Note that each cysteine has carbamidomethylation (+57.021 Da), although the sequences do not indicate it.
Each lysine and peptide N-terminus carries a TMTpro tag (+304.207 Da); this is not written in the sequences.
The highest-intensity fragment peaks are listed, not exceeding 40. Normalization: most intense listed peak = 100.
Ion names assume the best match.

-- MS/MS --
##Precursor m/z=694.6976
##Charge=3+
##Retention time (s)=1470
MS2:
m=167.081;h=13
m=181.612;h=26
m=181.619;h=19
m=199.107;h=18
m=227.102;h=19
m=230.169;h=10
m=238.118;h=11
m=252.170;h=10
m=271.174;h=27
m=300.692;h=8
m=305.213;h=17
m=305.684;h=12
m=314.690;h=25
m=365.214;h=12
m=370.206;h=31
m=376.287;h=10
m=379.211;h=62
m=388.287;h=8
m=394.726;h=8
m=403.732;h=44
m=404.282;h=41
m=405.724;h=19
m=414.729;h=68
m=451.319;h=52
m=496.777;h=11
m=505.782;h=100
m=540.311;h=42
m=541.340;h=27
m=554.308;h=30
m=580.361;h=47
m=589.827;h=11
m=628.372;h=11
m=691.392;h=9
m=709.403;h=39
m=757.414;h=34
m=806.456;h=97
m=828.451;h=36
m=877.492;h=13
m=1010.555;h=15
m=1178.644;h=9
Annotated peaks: [(199.107, "internal PE-CO"), (227.102, "internal PE"), (271.174, "b2++"), (305.213, "cleaved tag"), (305.684, "b3-H2O++"), (314.690, "b3++"), (370.206, "b4-H2O++"), (376.287, "a1"), (379.211, "b4++"), (394.726, "y4-H2O++"), (403.732, "y4++"), (404.282, "b1"), (405.724, "b5-H2O++"), (414.729, "b5++"), (451.319, "y1"), (505.782, "b7-H3PO4++"), (541.340, "b2"), (554.308, "b8-H3PO4++"), (580.361, "y2"), (589.827, "b9-H3PO4++"), (628.372, "b3"), (691.392, "y3-H2O"), (709.403, "y3"), (757.414, "b4"), (806.456, "y4"), (828.451, "b5"), (877.492, "y5"), (1010.555, "b7-H3PO4"), (1178.644, "b9-H3PO4")]
Sequence: VHSEAIS[+79.9663]PAPEEK, 99%
Modified residues: phosphorylation on S7; Chemical formula: C76[13C]14H147N18[15N]4O31P; Theoretical neutral mass: 2081.0691 Da; Error: +0.9 ppm; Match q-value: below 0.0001; Protein: Uncharacterized protein KIAA1671 (KIAA1671, Q9BY89); Stretches of unproven order: I6-P8

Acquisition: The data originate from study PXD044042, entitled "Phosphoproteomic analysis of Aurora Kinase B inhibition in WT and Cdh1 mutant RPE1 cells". The sample comes from Homo sapiens. Experimental condition: strain: RPE1; material: cells; tmt mix: wild type and Cdh1 mutant, barasertib and untreated. Enzyme: trypsin. MS instrument: Orbitrap Eclipse | fragmentation: HCD.